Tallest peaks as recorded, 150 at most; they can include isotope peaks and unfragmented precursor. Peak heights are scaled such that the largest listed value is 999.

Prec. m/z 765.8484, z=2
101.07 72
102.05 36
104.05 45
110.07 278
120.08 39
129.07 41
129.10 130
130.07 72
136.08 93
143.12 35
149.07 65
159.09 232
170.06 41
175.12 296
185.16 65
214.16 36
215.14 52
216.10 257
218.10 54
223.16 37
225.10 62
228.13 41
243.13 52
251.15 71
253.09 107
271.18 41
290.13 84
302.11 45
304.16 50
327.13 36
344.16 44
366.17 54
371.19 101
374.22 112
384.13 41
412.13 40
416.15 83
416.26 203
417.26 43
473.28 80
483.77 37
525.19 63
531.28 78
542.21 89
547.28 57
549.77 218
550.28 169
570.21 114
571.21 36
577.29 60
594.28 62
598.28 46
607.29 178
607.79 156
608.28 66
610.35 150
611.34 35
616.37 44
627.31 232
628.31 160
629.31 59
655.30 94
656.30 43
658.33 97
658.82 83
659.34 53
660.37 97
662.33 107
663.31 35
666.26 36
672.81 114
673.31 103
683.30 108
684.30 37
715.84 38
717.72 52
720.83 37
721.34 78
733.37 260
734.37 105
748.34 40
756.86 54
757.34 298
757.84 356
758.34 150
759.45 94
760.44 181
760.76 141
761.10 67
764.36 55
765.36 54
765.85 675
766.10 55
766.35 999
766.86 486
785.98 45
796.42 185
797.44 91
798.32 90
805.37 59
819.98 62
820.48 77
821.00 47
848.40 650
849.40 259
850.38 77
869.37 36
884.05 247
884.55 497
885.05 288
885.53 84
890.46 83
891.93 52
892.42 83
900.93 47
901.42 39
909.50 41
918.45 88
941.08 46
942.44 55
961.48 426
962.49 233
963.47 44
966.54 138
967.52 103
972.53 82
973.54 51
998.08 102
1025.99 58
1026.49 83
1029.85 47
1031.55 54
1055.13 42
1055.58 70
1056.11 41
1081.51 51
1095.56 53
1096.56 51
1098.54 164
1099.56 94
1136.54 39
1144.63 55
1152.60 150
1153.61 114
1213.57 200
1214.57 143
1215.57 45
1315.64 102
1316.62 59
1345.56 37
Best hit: WMDHLDAMDQLR
Confidence: confident
PTMs: none; Elemental formula: C65H99N19O20S2; Precursor error: +4.4 ppm; Backbone bonds with an ion: 9 of 11; Neutral mass: 1529.682 Da; Order not fixed by the main ion series: M8-D9, Q10-L11
Explained peaks: 766.35 -> p++ 13C, 765.85 -> p++, 848.40 -> y7, 961.48 -> y8, 757.84 -> p-NH3++ 13C, 757.34 -> p-NH3++, 175.12 -> y1, 110.07 -> imm(H), 733.37 -> y6, 849.40 -> y7 13C, 962.49 -> y8 13C, 159.09 -> imm(W), 549.77 -> y9++, 416.26 -> y3, 1213.57 -> y10, 607.29 -> y10++, 550.28 -> y9++ 13C, 1098.54 -> y9, 607.79 -> y10++ 13C, 758.34 -> p-NH3++ 13C2, 1214.57 -> y10 13C, 570.21 -> b4, 672.81 -> y11++, 683.30 -> b5, 662.33 -> y5, 734.37 -> y6 13C, 673.31 -> y11++ 13C, 1099.56 -> y9 13C, 290.13 -> a2, 101.07 -> imm(Q), 1081.51 -> y9-NH3, 598.28 -> y10-H2O++, 104.05 -> imm(M), 1215.57 -> y10 13C2, 417.26 -> y3 13C, 271.18 -> y2-NH3, 684.30 -> b5 13C, 869.37 -> b7, 571.21 -> b4 13C

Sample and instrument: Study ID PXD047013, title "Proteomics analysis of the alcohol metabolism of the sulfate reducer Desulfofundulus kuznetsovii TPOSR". The sample originates from Desulfofundulus sp. TPOSR. Protease: trypsin. These are HCD spectra acquired on Orbitrap Exploris 480.